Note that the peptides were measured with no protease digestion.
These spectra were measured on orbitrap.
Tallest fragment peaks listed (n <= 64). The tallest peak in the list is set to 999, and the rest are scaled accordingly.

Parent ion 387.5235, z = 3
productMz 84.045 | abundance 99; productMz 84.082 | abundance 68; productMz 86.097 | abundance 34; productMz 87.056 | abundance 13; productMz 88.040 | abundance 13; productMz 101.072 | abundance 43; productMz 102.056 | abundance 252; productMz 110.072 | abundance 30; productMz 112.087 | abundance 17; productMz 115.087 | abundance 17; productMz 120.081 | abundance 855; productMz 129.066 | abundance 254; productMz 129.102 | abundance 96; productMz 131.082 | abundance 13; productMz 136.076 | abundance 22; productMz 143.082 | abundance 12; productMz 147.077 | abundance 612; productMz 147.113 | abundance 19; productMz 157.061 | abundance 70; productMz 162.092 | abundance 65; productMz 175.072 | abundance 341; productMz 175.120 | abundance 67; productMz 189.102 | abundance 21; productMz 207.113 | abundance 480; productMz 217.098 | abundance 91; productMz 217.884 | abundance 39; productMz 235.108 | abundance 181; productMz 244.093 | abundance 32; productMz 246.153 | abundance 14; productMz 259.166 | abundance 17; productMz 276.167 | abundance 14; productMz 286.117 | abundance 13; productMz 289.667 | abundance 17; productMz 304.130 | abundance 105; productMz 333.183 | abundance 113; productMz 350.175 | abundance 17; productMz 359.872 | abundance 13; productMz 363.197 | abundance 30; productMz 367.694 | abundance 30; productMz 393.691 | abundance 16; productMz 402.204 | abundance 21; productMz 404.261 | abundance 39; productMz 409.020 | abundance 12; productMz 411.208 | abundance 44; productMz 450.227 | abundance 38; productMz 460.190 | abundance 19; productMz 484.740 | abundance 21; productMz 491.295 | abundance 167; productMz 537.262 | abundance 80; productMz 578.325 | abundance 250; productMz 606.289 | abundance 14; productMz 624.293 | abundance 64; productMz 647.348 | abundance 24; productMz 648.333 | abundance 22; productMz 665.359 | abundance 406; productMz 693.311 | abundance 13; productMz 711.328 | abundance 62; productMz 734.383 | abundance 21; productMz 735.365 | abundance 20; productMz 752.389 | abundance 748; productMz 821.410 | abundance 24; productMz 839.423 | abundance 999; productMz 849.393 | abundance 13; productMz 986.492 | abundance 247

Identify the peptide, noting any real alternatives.
SSFSSSSSTRK, very high, 99%

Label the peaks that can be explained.
ion	m/z
y1	147.113
y3	404.261
y4	491.295
y4^2+	246.153
y5	578.325
y5^2+	289.667
y6	665.359
y6^2+	333.183
y7	752.389
y8	839.423
y9	986.492
y10^2+	537.262
b2	175.072
y1-H2O	129.102
y6-H2O	647.348
y6-NH3	648.333
y7-H2O	734.383
y7-NH3	735.365
y7-H2O^2+	367.694
y8-H2O	821.410
y8-H2O^2+	411.208
y9-H2O^2+	484.740
b2-H2O	157.061
b3-H2O	304.130
a2	147.077
SF-CO internal	207.113
SF-H2O internal	217.098
SF internal	235.108
K-NH3 immonium	84.082
R-NH3 immonium	112.087
F immonium	120.081

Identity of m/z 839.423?
That peak, m/z 839.423, is y8: the last 8 residues (SSSSSTRK), charge 1+.